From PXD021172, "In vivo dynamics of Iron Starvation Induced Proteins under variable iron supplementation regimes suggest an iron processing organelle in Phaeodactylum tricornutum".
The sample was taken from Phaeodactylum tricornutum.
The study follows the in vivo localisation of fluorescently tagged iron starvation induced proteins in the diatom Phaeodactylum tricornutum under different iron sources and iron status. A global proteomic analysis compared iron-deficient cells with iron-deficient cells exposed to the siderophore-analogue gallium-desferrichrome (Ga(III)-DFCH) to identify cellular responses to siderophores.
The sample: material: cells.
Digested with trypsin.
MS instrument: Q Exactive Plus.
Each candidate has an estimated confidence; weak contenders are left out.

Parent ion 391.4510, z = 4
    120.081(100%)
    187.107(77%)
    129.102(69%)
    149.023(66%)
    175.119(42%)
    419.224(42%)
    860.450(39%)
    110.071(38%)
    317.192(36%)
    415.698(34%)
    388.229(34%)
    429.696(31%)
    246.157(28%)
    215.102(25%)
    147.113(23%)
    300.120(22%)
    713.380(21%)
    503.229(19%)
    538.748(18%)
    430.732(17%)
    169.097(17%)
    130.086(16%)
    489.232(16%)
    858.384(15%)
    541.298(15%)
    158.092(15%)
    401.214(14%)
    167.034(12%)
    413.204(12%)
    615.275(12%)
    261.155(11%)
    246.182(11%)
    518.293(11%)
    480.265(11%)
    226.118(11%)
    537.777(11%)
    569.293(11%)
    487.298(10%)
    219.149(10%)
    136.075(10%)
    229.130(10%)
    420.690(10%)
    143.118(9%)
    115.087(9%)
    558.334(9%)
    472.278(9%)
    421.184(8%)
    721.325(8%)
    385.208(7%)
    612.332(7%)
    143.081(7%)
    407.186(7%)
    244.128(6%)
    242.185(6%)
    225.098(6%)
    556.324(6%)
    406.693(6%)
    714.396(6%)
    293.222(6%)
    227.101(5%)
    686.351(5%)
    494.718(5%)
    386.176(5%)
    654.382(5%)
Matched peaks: 120.081 -> imm(F) | 175.119 -> y1 | 110.071 -> imm(H) | 317.192 -> y3 | 388.229 -> y4 | 429.696 -> b7(2+) | 246.157 -> y2 | 503.229 -> b8(2+) | 538.748 -> b9(2+) | 858.384 -> b7 | 158.092 -> y1-17 | 487.298 -> y5 | 229.130 -> y2-17 | 420.690 -> b7-18(2+) | 558.334 -> y6 | 421.184 -> b7-17(2+) | 721.325 -> b6 | 494.718 -> b8-17(2+) | 386.176 -> internal NDR
Candidate peptides: {"SNDRFTHFAVAAAR": "99%"}
Formula: C68H103N23O20; Explained intensity: 37%; Cleavages seen: 8 of 13; Measured neutral mass: 1561.775 Da